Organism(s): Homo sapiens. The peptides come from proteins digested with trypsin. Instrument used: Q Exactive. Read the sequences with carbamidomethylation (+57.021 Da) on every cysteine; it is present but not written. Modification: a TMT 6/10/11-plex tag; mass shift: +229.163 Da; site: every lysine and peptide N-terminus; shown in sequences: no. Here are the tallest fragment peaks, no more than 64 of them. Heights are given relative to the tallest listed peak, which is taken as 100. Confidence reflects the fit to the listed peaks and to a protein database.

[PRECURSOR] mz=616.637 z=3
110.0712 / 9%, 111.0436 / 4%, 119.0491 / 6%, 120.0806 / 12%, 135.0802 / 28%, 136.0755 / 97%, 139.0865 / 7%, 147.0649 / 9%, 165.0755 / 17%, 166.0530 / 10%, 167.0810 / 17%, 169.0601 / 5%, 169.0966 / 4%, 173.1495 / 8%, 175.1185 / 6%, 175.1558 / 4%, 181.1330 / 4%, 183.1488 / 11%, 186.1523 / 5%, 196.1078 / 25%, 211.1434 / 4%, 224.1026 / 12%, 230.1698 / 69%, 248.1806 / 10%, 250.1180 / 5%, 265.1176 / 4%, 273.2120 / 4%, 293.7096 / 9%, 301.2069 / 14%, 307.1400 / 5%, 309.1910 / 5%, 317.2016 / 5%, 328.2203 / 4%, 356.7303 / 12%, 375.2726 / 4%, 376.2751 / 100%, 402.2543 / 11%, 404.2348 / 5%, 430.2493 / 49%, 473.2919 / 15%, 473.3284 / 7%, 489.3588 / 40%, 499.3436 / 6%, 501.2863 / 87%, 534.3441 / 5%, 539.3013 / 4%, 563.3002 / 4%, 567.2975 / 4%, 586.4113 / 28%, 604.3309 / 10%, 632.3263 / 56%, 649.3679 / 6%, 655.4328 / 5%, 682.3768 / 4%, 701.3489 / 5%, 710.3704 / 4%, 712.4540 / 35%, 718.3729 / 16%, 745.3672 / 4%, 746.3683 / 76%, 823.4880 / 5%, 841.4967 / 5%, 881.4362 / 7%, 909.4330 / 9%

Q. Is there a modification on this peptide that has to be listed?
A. Yes, phosphorylation on S9.

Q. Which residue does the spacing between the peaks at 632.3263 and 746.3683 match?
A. Peak-to-peak difference 114.0420; matches asparagine (N), residue mass 114.0429.

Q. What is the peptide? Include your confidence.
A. AEAMNYEGS(+79.97)PIK, 99%

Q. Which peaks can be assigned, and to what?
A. 136.0755 [Imm-Y] | 183.1488 [int. PI-CO] | 211.1434 [int. PI] | 230.1698 [intact tag] | 273.2120 [a1] | 293.7096 [y3 2+] | 301.2069 [b1] | 328.2203 [y4-H3PO4 2+] | 356.7303 [y5-H3PO4 2+] | 376.2751 [y1] | 402.2543 [a2] | 430.2493 [b2] | 473.2919 [a3] | 489.3588 [y2] | 501.2863 [b3] | 586.4113 [y3] | 604.3309 [a4] | 632.3263 [b4] | 655.4328 [y4-H3PO4] | 712.4540 [y5-H3PO4] | 718.3729 [a5] | 746.3683 [b5] | 841.4967 [y6-H3PO4] | 881.4362 [a6] | 909.4330 [b6]